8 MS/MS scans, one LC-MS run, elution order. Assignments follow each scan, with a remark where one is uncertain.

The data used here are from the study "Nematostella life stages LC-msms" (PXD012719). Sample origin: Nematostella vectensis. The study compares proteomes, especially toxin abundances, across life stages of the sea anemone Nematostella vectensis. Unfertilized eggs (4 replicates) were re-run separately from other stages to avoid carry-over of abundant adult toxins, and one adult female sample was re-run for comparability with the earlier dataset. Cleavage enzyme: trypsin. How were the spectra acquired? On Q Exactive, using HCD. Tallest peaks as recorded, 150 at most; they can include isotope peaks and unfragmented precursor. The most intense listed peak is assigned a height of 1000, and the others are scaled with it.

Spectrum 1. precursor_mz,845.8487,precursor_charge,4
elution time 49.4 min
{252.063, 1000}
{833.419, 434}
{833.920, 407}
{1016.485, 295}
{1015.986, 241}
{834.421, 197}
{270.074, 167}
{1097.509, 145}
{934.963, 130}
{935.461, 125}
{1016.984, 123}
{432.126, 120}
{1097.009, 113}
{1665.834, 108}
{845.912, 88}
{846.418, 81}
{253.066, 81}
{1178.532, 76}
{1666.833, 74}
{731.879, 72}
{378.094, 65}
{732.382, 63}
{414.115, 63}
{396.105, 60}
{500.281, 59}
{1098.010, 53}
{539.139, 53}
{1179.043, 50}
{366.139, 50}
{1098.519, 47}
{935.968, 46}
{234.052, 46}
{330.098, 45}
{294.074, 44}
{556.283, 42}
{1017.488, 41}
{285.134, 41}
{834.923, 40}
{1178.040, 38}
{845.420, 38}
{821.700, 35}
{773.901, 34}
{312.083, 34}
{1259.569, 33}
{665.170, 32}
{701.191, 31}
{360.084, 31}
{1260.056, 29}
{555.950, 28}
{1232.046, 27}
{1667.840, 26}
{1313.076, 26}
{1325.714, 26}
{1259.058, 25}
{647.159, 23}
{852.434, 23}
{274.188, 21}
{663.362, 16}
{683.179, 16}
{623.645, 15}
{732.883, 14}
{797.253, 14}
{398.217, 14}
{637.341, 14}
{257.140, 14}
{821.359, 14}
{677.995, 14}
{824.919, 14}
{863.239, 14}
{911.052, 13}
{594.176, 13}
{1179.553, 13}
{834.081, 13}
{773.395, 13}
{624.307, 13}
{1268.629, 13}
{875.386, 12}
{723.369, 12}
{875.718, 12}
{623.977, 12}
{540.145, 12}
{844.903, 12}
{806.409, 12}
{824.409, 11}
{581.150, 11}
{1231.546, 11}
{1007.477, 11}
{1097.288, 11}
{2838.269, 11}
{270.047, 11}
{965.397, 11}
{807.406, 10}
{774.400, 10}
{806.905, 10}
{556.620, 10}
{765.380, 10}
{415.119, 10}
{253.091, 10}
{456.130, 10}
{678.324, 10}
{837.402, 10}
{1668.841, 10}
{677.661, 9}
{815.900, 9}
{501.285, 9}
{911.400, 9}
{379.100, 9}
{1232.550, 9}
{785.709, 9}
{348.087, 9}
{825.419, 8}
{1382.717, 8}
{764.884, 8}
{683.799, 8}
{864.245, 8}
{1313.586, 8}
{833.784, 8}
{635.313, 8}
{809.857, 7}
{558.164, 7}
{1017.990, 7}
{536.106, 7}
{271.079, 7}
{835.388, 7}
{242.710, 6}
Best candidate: not identified

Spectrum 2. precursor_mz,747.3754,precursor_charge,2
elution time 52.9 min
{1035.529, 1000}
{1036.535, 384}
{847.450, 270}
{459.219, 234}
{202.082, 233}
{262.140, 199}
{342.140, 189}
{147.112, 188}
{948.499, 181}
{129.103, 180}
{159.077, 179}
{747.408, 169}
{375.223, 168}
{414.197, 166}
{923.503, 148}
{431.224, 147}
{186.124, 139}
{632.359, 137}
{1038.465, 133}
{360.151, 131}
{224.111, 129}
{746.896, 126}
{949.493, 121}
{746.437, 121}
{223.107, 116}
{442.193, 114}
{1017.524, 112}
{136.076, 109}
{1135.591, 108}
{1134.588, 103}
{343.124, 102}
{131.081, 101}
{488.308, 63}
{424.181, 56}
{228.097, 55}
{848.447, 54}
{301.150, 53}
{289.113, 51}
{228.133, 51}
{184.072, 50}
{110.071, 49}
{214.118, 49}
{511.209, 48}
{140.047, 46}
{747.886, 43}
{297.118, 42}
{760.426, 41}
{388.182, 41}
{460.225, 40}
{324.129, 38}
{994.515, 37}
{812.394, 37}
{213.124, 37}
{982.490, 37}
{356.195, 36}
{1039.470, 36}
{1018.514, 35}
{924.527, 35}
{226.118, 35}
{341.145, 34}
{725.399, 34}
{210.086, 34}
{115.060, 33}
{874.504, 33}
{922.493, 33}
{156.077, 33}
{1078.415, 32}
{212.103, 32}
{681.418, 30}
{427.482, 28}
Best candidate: unassigned

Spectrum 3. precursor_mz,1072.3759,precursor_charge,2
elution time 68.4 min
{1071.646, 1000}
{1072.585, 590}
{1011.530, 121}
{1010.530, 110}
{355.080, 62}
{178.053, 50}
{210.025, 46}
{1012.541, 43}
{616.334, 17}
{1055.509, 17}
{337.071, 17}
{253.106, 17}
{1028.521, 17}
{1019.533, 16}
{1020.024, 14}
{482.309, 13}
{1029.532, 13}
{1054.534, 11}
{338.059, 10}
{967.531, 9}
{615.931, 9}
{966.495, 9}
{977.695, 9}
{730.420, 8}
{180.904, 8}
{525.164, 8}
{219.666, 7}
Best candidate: no confident match

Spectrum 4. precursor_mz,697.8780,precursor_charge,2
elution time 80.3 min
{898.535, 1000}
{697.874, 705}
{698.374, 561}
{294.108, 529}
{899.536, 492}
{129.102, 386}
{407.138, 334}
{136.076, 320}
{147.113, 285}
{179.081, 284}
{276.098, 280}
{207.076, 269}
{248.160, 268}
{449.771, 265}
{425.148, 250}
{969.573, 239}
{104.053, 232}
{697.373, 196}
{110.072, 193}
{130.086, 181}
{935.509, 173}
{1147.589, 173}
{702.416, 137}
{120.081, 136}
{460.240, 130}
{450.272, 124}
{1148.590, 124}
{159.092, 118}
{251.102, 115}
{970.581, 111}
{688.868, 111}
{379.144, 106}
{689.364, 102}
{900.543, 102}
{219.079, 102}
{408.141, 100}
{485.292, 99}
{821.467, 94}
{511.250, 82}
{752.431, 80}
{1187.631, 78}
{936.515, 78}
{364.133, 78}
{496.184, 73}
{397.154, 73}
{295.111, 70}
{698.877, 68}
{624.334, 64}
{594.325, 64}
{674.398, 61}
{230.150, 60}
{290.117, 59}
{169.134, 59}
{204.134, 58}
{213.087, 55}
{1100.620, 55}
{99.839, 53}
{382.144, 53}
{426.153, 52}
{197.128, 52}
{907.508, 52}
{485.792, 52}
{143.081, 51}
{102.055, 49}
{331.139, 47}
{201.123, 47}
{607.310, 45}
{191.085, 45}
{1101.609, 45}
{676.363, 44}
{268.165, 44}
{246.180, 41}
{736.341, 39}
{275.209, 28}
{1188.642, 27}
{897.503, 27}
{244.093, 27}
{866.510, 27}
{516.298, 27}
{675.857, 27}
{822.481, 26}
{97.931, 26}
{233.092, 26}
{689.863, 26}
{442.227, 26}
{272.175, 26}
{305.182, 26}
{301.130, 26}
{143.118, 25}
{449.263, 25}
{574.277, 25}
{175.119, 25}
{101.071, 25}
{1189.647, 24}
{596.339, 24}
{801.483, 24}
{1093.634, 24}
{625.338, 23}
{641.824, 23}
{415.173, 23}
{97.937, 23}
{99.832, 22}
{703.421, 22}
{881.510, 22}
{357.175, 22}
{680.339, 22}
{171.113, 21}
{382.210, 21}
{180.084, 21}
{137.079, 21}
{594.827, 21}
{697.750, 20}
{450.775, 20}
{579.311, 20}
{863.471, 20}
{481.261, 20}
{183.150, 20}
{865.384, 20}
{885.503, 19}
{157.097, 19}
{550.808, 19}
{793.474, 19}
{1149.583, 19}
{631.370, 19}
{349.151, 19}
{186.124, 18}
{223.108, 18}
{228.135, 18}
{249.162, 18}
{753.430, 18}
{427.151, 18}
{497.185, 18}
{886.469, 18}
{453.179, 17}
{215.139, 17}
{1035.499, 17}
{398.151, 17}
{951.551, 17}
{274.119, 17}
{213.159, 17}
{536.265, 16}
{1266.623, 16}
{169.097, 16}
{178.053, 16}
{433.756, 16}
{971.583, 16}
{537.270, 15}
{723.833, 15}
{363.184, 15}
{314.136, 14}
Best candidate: RVSFALFNPDTK
Confidence: 0.75
Other contenders: other (0.25)
Fragment assignments:
120.081 → imm. F
129.102 → y1-H2O
130.086 → y1-NH3
147.113 → y1
230.150 → y2-H2O
248.160 → y2
249.162 → y2 iso1
363.184 → y3
442.227 → y4-H2O
460.240 → y4
574.277 → y5
674.398 → b6
688.868 → precursor-H2O^2
689.364 → precursor-H2O^2 iso1
689.863 → precursor-H2O^2 iso2
697.874 → precursor^2
698.374 → precursor^2 iso1
698.877 → precursor^2 iso2
793.474 → a7
821.467 → b7
907.508 → a8
935.509 → b8
936.515 → b8 iso1
1147.589 → b10
1148.590 → b10 iso1
1149.583 → b10 iso2

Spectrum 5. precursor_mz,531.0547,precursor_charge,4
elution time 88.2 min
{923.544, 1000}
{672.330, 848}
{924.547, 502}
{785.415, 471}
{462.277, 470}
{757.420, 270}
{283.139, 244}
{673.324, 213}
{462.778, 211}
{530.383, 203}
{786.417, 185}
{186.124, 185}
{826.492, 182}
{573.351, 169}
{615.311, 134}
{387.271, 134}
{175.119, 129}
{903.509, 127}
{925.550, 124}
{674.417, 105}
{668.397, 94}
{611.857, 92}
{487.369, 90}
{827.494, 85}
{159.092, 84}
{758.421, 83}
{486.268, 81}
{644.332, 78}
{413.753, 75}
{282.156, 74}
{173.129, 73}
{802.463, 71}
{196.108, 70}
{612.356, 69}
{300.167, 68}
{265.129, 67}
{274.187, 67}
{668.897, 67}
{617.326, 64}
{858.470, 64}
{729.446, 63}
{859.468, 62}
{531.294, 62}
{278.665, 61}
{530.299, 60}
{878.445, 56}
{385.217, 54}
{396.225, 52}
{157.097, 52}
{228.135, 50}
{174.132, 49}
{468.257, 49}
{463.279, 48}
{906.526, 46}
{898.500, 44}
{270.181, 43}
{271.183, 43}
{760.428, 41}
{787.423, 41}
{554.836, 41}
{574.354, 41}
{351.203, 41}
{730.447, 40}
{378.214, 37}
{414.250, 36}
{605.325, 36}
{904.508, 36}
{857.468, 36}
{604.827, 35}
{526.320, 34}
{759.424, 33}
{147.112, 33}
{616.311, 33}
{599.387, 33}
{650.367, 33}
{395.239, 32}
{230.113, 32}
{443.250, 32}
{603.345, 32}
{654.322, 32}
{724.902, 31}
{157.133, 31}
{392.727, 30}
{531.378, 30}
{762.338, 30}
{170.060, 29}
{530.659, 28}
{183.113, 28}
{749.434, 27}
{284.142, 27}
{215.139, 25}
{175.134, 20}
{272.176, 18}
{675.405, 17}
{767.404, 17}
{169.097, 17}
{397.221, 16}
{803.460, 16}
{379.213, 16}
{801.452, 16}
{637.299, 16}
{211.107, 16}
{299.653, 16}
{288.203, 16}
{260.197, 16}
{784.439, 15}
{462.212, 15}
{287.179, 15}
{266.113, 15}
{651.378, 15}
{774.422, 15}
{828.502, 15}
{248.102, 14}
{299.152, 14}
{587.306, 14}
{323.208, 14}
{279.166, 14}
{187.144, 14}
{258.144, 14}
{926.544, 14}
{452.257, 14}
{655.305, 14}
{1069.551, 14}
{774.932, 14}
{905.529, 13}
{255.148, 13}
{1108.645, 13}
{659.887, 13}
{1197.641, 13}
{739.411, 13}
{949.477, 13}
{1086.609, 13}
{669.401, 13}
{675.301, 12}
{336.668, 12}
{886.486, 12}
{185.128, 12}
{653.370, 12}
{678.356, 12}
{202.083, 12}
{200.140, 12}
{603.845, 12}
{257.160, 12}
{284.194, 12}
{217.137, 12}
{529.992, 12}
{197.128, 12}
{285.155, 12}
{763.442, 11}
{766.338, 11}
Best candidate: unknown

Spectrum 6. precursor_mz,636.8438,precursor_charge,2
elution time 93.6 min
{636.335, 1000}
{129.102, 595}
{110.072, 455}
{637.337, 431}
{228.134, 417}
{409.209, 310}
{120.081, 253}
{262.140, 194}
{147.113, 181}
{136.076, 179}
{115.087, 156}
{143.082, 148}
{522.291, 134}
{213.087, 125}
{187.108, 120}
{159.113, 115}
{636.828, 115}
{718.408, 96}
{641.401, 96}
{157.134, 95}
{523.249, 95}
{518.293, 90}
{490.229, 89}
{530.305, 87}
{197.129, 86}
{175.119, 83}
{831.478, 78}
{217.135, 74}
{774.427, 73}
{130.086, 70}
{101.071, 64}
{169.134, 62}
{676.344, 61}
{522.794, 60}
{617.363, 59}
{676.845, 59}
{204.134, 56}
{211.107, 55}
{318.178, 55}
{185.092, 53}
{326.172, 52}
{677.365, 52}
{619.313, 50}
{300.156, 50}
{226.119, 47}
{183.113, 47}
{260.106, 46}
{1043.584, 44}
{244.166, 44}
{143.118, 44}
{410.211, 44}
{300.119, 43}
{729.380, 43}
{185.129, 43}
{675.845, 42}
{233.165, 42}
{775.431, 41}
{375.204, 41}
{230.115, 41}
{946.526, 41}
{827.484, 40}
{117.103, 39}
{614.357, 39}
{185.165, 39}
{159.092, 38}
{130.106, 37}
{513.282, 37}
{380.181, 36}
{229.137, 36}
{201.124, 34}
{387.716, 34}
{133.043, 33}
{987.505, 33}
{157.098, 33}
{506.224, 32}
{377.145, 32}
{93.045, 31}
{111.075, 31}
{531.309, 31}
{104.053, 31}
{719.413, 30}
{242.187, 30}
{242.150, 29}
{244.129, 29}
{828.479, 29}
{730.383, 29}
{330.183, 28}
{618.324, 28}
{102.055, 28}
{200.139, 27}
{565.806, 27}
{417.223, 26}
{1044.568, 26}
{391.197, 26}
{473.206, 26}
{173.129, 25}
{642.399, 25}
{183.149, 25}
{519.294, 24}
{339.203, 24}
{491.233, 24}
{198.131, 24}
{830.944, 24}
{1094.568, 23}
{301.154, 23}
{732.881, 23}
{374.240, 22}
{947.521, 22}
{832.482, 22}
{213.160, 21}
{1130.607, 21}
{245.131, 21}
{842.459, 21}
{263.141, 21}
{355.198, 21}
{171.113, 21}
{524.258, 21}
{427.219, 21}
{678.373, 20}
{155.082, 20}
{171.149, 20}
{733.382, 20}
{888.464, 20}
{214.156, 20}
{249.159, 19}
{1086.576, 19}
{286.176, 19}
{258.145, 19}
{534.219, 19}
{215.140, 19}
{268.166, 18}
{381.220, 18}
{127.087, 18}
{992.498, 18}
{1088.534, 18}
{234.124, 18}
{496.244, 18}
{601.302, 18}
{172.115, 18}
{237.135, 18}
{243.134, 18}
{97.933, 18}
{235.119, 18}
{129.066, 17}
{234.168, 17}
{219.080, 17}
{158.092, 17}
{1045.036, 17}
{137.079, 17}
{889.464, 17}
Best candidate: SVVC[Carbamidomethyl]WPGIAVGK
Confidence: 0.85
Other contenders: other (0.15)
Protein match: Centrosomal protein of 192 kDa (NEMVEDRAFT_v1g246496, A7SP28) | Residues: 1951-1962 | Protein's organism: Nematostella vectensis | Residues whose order the peaks leave open: S1-V2, P6-I8, A9-V10
Fragment assignments:
129.102 → y1-H2O
130.086 → y1-NH3
130.106 → y1-H2O iso1
133.043 → imm. C(cam)
147.113 → y1
159.092 → imm. W
159.113 → a2
187.108 → b2
204.134 → y2
268.166 → b3-H2O
286.176 → b3
374.240 → y4
641.401 → y7
642.399 → y7 iso1
827.484 → y8
987.505 → y9
1086.576 → y10

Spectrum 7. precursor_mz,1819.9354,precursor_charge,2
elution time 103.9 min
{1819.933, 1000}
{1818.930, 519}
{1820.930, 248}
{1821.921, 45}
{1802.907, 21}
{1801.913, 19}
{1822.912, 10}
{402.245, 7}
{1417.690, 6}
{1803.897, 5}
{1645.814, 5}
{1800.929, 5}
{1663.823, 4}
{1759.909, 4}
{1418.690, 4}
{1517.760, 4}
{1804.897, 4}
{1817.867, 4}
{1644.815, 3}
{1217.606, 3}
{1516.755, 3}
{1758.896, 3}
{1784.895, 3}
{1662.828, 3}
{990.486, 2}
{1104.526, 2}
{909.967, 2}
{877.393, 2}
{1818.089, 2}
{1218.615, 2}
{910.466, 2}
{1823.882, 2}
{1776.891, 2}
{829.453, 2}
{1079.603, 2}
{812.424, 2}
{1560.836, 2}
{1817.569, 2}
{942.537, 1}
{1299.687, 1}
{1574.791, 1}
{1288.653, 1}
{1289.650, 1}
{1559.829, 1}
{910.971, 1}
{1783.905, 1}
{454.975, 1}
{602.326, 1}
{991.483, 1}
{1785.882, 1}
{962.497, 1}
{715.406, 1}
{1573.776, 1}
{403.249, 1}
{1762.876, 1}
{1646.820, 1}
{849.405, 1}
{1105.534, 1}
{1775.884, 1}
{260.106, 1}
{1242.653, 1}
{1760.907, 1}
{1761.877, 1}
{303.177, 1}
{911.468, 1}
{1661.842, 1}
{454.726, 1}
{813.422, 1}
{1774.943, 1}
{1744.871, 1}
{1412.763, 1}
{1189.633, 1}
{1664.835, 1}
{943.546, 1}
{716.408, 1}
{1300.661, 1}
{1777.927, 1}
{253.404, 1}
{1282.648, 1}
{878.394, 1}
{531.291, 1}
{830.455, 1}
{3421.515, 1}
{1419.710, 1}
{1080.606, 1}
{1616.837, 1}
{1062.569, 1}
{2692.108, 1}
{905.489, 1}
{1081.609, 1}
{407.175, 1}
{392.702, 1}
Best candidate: no peptide assigned

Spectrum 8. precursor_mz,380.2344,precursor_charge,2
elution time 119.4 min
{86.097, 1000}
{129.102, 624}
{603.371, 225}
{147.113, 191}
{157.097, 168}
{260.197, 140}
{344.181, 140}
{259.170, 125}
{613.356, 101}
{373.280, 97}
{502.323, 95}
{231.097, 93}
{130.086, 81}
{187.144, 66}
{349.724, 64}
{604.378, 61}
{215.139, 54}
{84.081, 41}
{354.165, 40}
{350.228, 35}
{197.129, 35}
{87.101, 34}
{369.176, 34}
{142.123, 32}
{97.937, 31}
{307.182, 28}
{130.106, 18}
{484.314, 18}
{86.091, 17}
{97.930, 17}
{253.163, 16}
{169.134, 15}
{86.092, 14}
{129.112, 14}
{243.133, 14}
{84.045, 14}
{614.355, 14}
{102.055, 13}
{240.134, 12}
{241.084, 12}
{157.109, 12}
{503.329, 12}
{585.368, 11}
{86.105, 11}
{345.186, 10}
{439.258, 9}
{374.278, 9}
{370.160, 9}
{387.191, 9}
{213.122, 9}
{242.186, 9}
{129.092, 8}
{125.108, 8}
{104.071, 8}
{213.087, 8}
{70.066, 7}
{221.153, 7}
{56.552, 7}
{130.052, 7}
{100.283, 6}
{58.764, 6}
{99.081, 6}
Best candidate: VGETILK
Confidence: 0.35
Other contenders: VGTEILK (0.15); other (0.50)
Two adjacent residues could be the other way round.
Fragment assignments for the first candidate:
84.045 → imm. E-H2O
84.081 → imm. K-NH3
86.097 → imm. L/I
87.101 → imm. L/I iso1
102.055 → imm. E
129.102 → a2
130.086 → y1-NH3
147.113 → y1
157.097 → b2
187.144 → int(TI-CO)
197.129 → int(TI-H2O)
213.087 → int(ET-H2O)
215.139 → int(TI)
231.097 → int(ET)
242.186 → y2-H2O
260.197 → y2
344.181 → int(ETI)
345.186 → int(ETI) iso1
369.176 → b4-H2O
373.280 → y3
387.191 → b4
603.371 → y5
604.378 → y5 iso1
613.356 → b6
614.355 → b6 iso1